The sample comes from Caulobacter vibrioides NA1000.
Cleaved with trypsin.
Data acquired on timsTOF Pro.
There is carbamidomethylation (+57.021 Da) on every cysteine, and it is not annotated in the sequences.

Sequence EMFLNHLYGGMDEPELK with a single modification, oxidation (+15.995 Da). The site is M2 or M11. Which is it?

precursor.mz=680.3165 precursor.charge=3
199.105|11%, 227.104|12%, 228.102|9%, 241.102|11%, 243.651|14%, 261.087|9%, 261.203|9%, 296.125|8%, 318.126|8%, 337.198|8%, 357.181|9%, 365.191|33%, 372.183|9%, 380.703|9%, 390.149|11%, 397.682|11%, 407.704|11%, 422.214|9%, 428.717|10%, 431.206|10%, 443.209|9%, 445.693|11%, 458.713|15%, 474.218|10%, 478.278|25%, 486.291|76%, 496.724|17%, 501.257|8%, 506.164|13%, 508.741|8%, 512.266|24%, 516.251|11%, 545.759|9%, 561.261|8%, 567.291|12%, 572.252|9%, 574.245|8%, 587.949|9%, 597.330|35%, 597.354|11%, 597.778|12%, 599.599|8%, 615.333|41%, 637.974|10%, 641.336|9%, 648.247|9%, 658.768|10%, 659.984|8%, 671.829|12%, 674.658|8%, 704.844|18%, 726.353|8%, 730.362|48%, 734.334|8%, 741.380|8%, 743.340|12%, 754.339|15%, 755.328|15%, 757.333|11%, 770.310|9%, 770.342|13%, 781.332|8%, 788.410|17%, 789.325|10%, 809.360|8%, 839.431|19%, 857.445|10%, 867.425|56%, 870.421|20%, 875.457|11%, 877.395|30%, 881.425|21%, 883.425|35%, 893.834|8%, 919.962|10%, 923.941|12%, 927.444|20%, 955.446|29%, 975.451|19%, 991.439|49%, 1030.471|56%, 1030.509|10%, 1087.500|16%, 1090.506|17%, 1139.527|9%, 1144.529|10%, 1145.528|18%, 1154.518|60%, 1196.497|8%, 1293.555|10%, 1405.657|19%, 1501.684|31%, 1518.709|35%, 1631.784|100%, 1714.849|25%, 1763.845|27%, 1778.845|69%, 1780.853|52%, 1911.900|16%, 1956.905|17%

The modification resides on M11; written in full, EMFLNHLYGGM[Oxidation]DEPELK. Take y10 at 1154.518, y14 at 1631.784 and y15 at 1778.845: this evidence fits M11 and not M2.

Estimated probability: 99%
Ion assignments:
486.291,y4
243.651,y4++
615.333,y5
730.362,y6
877.395,y7
991.439,y9
1154.518,y10
1518.709,y13
1631.784,y14
1778.845,y15
955.446,y16++
261.087,b2
597.330,y5-H2O
870.421,y8-CH4SO
458.713,y8-H2O++
927.444,y9-CH4SO
1090.506,y10-CH4SO
1501.684,y13-NH3
1714.849,y15-CH4SO
881.425,y15-NH3++
390.149,b3-H2O
754.339,b6-H2O
755.328,b6-NH3
867.425,b7-H2O
1030.471,b8-H2O
1087.500,b9-H2O
1144.529,b10-H2O
1145.528,b10-NH3
227.104,int. EP
365.191,int. LNH
478.278,int. LNHL
512.266,int. FLNH